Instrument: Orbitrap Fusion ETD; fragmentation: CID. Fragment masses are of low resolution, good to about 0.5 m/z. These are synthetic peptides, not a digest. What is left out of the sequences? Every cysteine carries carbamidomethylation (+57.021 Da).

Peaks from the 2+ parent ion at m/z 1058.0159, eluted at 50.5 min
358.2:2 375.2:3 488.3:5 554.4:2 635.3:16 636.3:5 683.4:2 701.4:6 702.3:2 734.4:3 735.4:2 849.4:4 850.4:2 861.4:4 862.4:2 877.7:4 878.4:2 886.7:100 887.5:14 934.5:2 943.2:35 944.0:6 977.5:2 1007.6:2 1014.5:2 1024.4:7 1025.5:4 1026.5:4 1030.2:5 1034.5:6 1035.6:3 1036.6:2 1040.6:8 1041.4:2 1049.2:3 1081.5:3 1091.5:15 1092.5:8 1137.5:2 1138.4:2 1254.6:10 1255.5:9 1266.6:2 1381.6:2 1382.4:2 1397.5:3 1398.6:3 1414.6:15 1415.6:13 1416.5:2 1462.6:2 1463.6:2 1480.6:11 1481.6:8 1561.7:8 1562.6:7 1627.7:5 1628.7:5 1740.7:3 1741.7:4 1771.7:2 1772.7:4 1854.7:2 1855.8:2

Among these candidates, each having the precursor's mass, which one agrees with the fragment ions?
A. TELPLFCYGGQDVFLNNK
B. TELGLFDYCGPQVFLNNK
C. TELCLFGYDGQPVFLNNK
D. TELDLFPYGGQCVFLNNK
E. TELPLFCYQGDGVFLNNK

The peptide is TELPLFCYGGQDVFLNNK (A).

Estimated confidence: very high
Labelled peaks:
- 375.2: y3+
- 488.3: y4+
- 635.3: y5+
- 636.3: y5+ isotope
- 683.4: b6-H2O+
- 701.4: b6+
- 702.3: b6+ isotope
- 734.4: y6+
- 735.4: y6+ isotope
- 849.4: y7+
- 850.4: y7+ isotope
- 861.4: b7+
- 862.4: b7+ isotope
- 886.7: y15++
- 943.2: y16++
- 977.5: y8+
- 1024.4: b8+
- 1025.5: b8+ isotope
- 1034.5: y9+
- 1035.6: y9+ isotope
- 1081.5: b9+
- 1091.5: y10+
- 1092.5: y10+ isotope
- 1138.4: b10+
- 1254.6: y11+
- 1255.5: y11+ isotope
- 1266.6: b11+
- 1381.6: b12+
- 1382.4: b12+ isotope
- 1397.5: y12-NH3+
- 1398.6: y12-NH3+ isotope
- 1414.6: y12+
- 1415.6: y12+ isotope
- 1462.6: b13-H2O+
- 1463.6: b13-NH3+
- 1480.6: b13+
- 1481.6: b13+ isotope
- 1561.7: y13+
- 1562.6: y13+ isotope
- 1627.7: b14+
- 1628.7: b14+ isotope
- 1740.7: b15+
- 1771.7: y15+
- 1854.7: b16+
- 1855.8: b16+ isotope